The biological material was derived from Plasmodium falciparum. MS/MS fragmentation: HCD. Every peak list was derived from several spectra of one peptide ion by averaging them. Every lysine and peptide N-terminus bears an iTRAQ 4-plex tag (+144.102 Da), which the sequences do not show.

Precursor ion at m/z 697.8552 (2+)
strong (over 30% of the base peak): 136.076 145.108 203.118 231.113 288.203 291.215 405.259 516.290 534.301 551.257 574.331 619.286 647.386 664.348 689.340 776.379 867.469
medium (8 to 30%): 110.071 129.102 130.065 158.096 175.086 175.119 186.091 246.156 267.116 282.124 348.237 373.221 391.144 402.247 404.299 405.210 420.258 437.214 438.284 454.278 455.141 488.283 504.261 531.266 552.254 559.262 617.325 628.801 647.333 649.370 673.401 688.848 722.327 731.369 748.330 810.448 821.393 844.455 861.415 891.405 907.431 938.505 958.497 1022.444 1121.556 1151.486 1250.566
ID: EYNINEAELR (prob. 99%)
Monoisotopic mass: 1393.6959 Da; Matched intensity: 26%; Backbone bonds with an ion: 8 of 9
Assignments: 175.12 y1, 288.20 y2, 488.28 y4, 617.33 y5, 731.37 y6, 844.46 y7, 958.50 y8, 1121.56 y9, 437.21 b2, 551.26 b3, 664.35 b4, 907.43 b6, 246.16 a1, 688.85 precursor-H2O²⁺, 689.34 precursor-NH3²⁺, 136.08 imm. Y, 145.11 intact tag, 552.25 b3 isotope